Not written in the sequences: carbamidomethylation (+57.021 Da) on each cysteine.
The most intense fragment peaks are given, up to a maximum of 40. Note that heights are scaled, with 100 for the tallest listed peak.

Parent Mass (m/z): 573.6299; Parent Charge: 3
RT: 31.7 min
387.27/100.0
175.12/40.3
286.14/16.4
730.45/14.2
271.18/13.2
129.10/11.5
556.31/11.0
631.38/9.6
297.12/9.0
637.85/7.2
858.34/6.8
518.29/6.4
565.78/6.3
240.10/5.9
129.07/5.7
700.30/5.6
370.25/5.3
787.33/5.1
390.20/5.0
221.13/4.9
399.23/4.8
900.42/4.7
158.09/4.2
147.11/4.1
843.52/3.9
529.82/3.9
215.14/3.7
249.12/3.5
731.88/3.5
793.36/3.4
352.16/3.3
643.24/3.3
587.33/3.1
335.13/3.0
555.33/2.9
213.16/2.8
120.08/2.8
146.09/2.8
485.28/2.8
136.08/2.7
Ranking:
#1 QQGMTDTNIVIKQDK [confident]
Modified residues: none
Elemental formula: C71H123N21O26S
Bonds covered: 10 of 14
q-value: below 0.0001
Protein match: Protein AMBP (LOC127370529, A0A8P4GKL5)
Matched peaks: y6 = 730.45, y1-H2O = 129.10, y5 = 631.38, b3-NH3 = 297.12, y11^2+ = 637.85, b8-H2O = 858.34, y4 = 518.29, b2-NH3 = 240.10, IKQ internal = 370.25, y3 = 390.20, y1 = 147.11, y7 = 843.52, y9^2+ = 529.82, y13^2+ = 731.88, b6-H2O = 643.24, y10^2+ = 587.33, IKQD internal = 485.28

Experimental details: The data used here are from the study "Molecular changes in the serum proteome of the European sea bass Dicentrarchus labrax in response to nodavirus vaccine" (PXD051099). Biological source: Dicentrarchus labrax. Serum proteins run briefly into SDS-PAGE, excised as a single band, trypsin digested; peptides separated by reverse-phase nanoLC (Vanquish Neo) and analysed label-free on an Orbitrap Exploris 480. Sample conditions: material: blood serum. The peptides come from proteins digested with trypsin. The instrument was Orbitrap Exploris 480.